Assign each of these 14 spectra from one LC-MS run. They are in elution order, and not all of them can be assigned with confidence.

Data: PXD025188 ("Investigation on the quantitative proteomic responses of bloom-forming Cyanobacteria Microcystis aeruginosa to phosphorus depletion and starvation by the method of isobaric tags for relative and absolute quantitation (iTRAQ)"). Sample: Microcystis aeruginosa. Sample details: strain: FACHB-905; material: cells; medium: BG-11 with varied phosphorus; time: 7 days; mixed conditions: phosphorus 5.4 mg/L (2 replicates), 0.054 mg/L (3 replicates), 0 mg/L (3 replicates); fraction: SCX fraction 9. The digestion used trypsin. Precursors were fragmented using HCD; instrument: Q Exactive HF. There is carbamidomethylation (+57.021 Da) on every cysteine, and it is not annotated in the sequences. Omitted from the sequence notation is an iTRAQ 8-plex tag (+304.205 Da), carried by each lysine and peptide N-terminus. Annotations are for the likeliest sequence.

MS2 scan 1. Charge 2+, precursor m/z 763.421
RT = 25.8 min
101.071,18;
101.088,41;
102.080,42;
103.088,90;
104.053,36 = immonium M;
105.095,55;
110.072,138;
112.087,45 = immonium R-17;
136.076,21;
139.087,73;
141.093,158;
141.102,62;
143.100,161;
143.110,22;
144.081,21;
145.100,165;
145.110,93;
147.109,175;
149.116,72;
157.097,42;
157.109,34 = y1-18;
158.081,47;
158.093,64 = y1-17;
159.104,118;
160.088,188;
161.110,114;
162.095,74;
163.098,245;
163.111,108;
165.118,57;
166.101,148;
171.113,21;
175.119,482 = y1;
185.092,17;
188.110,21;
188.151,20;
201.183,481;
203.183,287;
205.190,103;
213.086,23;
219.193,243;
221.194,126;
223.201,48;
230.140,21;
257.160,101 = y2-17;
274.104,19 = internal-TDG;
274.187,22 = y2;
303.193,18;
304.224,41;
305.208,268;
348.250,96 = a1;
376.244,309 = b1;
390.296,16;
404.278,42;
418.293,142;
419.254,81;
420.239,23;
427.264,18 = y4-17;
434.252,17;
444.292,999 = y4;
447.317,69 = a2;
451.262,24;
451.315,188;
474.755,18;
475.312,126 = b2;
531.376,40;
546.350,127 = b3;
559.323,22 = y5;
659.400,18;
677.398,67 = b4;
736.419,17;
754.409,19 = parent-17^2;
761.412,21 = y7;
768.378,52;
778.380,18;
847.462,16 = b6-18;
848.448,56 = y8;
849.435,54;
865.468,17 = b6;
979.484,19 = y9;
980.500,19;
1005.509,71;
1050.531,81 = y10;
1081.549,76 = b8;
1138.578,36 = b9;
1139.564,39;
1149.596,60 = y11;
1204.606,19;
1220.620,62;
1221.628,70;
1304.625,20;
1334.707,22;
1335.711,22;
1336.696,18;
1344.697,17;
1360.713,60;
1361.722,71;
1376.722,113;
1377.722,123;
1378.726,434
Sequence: AVAMSTTDGLVR selected as M+1 (99%)
Matched intensity: 33% | Order not shown by the fragments: none

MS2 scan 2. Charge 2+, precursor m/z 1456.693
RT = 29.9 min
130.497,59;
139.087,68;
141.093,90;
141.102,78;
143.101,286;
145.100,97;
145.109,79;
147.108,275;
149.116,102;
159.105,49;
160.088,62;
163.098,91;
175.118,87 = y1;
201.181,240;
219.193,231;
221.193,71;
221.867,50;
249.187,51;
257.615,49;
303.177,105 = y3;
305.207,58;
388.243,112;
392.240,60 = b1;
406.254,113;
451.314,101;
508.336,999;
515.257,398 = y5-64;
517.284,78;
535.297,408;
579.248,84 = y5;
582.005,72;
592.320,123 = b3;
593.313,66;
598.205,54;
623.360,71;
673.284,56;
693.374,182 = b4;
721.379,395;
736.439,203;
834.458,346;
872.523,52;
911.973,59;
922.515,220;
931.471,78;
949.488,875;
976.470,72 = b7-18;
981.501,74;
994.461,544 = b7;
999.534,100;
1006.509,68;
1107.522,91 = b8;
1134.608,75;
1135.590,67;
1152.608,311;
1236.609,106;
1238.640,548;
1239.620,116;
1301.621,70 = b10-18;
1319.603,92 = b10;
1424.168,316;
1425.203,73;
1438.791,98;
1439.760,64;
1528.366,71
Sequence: SAETGEDIPDIDGEDLRVDM[Oxidation]EAGR selected as M+2 (55%)

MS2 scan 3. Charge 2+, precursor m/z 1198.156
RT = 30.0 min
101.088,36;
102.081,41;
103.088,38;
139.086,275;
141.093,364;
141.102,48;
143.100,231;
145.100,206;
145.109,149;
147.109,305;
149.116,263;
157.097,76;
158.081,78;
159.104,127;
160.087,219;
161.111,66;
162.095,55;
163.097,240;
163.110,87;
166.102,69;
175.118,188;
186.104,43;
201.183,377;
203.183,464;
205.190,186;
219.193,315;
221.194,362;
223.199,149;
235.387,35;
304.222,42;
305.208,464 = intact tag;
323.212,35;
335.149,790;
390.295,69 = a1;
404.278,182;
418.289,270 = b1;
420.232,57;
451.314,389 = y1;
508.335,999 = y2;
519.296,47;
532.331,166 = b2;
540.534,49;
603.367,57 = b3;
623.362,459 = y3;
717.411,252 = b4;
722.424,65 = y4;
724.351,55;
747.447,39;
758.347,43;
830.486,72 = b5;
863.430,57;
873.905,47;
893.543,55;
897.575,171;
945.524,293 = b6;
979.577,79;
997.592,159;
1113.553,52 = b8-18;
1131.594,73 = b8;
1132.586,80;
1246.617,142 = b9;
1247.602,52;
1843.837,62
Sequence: LNANIDADDNSLIVN[Deamidated]GK (90%)
Matched intensity: 35% | Order not shown by the fragments: A7-D8, N10-I13

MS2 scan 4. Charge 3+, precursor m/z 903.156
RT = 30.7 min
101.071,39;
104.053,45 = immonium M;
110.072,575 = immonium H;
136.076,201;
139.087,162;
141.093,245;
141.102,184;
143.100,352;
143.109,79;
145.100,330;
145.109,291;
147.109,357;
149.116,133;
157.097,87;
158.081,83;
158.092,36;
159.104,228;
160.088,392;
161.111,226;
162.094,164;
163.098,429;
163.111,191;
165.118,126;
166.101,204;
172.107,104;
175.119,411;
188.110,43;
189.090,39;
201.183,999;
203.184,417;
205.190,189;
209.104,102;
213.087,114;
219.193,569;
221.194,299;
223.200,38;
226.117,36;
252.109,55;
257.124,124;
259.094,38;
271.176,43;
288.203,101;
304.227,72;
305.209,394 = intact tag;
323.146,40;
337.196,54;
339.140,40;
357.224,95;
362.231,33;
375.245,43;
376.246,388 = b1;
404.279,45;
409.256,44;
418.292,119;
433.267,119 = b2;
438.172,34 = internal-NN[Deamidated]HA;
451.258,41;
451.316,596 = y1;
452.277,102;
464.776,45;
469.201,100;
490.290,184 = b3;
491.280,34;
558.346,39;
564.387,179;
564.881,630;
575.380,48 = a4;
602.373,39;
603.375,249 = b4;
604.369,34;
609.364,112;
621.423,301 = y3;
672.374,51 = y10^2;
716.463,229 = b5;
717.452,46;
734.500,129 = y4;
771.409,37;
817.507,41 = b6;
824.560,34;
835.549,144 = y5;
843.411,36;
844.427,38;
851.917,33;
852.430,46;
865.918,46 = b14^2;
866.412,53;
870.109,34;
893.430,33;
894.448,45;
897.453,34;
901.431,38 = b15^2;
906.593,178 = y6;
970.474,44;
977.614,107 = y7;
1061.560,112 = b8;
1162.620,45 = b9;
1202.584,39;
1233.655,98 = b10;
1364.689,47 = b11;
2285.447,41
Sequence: AGGIITEDTAMNN[Deamidated]HAATIGLK (55%); AGGIITEDTAMN[Deamidated]NHAATIGLK (45%)
Positional isomers that this scan does not fully resolve.

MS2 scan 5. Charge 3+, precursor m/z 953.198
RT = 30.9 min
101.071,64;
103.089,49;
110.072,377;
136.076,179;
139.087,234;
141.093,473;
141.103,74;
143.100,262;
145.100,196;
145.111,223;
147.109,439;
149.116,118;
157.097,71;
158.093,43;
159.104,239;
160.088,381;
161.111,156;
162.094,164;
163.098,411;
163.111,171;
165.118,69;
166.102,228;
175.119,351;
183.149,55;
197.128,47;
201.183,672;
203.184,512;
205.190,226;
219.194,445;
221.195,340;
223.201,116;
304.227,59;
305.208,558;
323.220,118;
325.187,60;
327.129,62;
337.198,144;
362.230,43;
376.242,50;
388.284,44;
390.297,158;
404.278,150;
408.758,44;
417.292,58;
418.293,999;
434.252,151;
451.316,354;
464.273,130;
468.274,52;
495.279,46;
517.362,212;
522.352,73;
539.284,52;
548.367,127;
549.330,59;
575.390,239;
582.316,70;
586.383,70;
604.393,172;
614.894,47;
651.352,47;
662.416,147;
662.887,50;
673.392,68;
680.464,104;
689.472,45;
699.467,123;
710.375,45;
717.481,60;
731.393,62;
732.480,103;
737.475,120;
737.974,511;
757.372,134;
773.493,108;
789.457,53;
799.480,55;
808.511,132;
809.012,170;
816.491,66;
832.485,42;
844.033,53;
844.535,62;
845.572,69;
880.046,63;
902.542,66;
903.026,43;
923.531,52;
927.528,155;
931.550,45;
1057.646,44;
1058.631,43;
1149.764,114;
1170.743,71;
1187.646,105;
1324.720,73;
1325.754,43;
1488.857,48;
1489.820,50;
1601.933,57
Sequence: none found

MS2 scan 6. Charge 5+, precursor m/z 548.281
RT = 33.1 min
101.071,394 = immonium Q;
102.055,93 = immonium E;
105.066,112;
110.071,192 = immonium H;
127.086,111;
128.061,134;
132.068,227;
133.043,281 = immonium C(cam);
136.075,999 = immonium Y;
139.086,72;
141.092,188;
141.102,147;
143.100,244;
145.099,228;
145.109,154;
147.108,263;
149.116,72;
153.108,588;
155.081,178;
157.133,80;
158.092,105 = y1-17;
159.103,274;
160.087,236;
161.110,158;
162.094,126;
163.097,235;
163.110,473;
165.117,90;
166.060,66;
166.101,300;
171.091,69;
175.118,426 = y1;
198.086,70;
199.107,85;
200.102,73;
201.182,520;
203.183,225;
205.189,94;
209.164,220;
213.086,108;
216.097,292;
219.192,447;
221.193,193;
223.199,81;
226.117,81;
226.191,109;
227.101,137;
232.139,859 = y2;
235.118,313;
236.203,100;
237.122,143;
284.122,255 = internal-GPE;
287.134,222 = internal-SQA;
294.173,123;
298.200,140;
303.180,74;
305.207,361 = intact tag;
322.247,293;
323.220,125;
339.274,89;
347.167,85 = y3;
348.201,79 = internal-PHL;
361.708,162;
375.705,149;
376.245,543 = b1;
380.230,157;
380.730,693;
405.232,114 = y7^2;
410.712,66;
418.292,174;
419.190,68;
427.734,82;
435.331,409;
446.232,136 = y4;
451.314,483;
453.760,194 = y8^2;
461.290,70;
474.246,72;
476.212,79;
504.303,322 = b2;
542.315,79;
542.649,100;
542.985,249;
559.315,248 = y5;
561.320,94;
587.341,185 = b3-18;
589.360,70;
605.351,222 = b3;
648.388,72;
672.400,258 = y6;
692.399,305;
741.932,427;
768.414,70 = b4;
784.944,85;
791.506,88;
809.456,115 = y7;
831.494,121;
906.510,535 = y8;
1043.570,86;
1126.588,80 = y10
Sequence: AQTYSQALCGPEGYPHLIVDGR selected as M+1 (95%)
Matched intensity: 36% | Order not shown by the fragments: S5-E12, G13-Y14

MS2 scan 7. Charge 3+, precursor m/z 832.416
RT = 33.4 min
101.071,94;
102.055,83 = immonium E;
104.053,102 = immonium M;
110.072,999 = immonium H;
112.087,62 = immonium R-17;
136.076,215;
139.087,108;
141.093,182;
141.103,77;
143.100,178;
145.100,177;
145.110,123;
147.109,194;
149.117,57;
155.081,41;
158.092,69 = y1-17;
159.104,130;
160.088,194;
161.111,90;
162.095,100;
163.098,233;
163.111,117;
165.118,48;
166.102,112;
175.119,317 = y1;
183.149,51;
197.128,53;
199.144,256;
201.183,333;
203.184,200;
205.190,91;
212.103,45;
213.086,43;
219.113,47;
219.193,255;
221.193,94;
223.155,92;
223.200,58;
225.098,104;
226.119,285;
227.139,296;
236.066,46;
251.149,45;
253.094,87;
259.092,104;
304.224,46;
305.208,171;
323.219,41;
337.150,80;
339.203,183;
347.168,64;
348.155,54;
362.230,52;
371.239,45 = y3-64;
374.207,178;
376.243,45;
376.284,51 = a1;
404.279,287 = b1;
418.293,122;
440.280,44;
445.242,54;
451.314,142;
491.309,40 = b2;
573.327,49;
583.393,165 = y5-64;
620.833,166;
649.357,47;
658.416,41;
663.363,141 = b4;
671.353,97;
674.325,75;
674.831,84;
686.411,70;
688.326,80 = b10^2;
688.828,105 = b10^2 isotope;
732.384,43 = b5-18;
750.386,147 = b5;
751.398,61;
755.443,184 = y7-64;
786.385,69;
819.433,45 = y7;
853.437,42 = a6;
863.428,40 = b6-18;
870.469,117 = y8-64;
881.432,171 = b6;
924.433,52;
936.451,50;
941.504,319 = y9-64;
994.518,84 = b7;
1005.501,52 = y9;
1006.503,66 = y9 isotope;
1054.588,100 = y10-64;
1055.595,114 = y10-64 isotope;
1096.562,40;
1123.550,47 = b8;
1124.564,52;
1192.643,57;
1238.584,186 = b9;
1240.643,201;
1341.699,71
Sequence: VSGDSMIEDHIADGDLVIM[Oxidation]R selected as M+2 (99%)
Matched intensity: 36% | Order not shown by the fragments: G3-D4, A12-D13, G14-M19

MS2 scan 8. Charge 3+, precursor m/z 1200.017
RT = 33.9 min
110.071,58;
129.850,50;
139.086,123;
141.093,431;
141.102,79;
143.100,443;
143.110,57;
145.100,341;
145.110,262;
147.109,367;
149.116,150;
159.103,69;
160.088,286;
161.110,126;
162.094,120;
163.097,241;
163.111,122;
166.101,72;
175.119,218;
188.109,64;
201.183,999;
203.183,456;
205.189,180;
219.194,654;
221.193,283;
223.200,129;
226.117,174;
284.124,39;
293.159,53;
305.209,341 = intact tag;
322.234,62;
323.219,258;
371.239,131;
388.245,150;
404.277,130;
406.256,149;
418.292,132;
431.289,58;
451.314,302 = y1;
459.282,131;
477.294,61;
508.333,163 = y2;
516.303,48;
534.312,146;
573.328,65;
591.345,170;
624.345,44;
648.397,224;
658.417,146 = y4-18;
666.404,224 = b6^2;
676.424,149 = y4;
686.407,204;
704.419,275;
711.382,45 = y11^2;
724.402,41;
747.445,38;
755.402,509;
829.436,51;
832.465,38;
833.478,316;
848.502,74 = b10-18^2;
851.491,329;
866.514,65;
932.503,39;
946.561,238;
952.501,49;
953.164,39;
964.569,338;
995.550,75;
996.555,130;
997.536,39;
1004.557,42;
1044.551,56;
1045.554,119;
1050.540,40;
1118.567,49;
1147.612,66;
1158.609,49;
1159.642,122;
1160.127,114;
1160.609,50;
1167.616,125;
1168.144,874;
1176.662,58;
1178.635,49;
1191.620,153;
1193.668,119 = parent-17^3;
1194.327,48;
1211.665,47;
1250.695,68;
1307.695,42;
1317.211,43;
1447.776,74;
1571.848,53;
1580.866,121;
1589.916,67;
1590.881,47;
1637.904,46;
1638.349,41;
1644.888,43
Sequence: AKFVYNVLGIQSFVTEATETIPAGK selected as M+2 (30%); TWQLPDDSTLSLHRKIYPSVTVK selected as M+1 (10%); AKFVYN[Deamidated]VLGIQSFVTEATETIPAGK selected as M+1 (5%); AKFVYNVLGIQ[Deamidated]SFVTEATETIPAGK selected as M+1 (5%)

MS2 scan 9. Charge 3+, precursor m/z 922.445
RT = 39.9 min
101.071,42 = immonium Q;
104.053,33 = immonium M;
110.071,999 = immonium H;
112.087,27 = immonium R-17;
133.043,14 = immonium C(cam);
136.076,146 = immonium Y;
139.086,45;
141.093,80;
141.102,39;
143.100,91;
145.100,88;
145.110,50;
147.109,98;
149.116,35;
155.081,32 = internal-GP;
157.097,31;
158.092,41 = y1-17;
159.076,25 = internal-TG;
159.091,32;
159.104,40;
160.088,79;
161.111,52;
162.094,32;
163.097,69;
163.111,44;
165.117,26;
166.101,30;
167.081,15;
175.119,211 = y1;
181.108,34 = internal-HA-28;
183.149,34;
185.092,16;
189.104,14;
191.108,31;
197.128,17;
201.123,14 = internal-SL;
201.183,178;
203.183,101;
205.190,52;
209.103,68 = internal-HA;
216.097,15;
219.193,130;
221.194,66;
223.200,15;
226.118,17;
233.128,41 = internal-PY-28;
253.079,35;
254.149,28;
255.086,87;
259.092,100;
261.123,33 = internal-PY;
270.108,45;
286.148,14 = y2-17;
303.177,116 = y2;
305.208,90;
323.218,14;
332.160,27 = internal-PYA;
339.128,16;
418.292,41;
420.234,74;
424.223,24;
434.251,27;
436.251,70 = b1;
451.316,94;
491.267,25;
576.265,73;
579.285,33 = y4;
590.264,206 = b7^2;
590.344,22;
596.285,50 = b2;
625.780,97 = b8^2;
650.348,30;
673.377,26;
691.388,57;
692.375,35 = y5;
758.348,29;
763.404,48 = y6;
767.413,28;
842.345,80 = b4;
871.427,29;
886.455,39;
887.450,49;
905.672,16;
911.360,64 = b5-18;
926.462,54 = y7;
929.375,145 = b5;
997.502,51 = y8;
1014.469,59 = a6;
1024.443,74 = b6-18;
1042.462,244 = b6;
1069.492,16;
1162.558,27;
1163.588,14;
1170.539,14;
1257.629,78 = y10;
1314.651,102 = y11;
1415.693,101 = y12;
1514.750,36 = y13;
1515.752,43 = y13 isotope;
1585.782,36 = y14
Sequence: MCMDSLHAVTGPYAYAIFEQR selected as M+1 (99%)
Matched intensity: 56% | Order not shown by the fragments: M3-D4, P12-Y13, F18-E19

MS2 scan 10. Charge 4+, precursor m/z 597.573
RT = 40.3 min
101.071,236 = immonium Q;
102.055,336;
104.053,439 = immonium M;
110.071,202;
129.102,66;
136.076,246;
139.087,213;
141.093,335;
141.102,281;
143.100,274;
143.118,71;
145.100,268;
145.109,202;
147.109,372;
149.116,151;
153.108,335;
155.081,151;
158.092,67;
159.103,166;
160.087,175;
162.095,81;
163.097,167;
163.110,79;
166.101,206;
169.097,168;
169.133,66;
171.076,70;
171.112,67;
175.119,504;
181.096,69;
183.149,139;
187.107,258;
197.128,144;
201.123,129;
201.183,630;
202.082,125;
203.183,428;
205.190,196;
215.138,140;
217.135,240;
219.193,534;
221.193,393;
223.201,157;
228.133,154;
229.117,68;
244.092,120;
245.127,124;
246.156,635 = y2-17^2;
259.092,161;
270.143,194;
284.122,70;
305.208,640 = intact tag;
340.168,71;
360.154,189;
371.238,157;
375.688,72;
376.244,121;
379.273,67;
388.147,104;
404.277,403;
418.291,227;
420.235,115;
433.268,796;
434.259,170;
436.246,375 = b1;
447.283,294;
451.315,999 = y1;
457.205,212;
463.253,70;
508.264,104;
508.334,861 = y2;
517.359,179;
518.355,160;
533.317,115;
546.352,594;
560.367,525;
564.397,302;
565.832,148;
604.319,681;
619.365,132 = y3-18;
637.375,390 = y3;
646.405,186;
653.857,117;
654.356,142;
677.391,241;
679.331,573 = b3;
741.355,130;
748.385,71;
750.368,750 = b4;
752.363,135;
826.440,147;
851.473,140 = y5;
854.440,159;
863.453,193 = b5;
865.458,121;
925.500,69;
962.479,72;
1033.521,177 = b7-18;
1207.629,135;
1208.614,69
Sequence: MQDAITSVINSADVQ[Deamidated]GK selected as M+1 (80%); MQDAITSVIN[Deamidated]SADVQ[Deamidated]GK (5%)
The extra dalton could be deamidation or an isotope peak.

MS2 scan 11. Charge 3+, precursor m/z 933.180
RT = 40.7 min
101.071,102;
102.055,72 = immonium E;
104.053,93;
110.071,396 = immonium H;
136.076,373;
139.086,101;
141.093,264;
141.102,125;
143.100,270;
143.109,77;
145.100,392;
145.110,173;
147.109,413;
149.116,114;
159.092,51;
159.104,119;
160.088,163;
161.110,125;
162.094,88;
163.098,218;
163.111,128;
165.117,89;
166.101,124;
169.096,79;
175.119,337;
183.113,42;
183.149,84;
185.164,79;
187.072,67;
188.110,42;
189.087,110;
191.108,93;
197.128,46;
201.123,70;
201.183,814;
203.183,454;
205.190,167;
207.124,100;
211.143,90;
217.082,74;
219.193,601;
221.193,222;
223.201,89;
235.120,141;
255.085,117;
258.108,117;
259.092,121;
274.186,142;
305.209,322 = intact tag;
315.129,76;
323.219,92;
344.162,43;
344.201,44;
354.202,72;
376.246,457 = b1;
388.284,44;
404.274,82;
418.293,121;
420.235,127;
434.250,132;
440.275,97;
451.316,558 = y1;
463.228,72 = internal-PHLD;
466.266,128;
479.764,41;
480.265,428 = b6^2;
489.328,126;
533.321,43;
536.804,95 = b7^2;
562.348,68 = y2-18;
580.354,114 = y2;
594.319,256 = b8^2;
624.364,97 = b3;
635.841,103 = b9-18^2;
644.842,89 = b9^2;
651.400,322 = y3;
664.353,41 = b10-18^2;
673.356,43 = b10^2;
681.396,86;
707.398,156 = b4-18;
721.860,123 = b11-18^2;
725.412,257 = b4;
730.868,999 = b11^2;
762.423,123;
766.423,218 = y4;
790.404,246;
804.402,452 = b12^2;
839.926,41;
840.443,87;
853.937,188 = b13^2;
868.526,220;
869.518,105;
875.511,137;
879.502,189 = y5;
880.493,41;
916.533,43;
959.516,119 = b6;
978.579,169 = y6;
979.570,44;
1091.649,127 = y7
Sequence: ATFTPHLDTGDFVIVIN[Deamidated]AEK (99%)
Matched intensity: 39% | Order not shown by the fragments: T2-F3, P5-H6

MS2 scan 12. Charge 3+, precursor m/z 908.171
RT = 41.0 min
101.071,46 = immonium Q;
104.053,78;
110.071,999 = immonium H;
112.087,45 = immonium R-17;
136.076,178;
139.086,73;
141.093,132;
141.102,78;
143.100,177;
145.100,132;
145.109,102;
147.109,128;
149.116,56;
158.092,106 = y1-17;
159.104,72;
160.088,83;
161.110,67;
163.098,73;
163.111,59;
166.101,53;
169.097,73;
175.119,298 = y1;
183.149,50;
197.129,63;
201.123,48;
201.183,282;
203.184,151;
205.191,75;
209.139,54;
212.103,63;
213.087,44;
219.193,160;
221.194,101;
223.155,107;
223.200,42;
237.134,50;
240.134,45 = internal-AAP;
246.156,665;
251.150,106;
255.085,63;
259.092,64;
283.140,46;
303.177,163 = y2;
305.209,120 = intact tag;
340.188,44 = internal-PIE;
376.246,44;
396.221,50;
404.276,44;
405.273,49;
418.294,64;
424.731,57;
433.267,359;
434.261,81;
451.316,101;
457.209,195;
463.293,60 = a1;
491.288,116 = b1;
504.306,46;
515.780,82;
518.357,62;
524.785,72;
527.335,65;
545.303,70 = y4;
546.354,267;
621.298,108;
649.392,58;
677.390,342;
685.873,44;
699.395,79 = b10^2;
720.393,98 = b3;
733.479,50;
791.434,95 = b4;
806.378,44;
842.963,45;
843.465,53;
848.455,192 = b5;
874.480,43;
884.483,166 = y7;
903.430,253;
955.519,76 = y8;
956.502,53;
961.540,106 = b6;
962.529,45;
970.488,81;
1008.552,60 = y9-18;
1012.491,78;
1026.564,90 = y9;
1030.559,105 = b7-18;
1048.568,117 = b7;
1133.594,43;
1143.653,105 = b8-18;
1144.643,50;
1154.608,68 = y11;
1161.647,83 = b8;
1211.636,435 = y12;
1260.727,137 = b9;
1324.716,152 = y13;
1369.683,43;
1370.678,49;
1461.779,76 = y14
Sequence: WTQAGISIVHLGGAAAPIELEQR selected as M+1 (99%)
Matched intensity: 38% | Order not shown by the fragments: T2-Q3, G13-A14, P17-E19, L20-E21

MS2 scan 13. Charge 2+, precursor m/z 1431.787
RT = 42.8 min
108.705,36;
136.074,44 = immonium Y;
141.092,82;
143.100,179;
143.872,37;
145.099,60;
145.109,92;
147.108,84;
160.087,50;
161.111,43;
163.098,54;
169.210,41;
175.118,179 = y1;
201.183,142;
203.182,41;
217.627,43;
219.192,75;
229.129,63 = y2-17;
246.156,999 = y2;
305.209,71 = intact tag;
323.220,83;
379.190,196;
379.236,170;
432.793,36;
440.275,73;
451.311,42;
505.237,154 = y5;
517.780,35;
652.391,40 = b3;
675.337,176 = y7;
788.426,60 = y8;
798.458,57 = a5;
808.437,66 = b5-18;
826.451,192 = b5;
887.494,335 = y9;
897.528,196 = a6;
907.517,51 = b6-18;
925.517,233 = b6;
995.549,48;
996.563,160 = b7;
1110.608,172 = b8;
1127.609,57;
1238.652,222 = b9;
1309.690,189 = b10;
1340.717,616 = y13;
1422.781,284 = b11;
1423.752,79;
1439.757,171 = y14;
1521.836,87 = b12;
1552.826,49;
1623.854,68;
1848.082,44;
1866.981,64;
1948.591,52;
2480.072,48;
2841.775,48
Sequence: LAYSSVANQAIVPLQDVLGLGSDAR selected as M+1 (99%)
Matched intensity: 68% | Order not shown by the fragments: L1-Y3, P13-D16, G19-L20, G21-D23

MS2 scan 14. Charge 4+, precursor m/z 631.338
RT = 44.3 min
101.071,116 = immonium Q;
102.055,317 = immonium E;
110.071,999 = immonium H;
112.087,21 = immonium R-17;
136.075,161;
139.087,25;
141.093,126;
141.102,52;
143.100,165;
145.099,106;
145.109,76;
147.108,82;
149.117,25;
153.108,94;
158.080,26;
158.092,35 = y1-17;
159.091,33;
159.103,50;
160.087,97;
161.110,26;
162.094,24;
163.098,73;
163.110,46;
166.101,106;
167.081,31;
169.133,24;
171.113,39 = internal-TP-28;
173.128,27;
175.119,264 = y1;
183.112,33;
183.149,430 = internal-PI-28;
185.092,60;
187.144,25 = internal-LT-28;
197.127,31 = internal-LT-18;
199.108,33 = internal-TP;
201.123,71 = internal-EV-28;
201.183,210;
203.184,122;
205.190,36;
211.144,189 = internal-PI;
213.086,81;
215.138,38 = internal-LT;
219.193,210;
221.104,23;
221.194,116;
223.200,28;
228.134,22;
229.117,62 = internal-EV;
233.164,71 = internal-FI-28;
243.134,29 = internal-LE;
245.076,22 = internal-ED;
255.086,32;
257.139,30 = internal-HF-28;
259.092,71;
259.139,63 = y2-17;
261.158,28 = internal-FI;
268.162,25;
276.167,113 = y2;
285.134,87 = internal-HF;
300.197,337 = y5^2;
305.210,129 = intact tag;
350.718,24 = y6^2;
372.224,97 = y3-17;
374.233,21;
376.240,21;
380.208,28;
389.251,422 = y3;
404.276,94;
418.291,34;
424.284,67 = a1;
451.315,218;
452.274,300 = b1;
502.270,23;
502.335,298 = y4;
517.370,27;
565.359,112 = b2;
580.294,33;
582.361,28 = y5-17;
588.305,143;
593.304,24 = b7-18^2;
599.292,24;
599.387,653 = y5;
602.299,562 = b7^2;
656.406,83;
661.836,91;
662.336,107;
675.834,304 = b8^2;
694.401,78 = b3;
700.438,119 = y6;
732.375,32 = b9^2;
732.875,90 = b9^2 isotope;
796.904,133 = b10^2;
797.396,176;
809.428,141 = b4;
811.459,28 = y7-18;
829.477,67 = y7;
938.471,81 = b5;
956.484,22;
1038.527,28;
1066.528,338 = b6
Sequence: FLEDEQHFIEVETPILTR selected as M+2 (99%)
Matched intensity: 67% | Order not shown by the fragments: none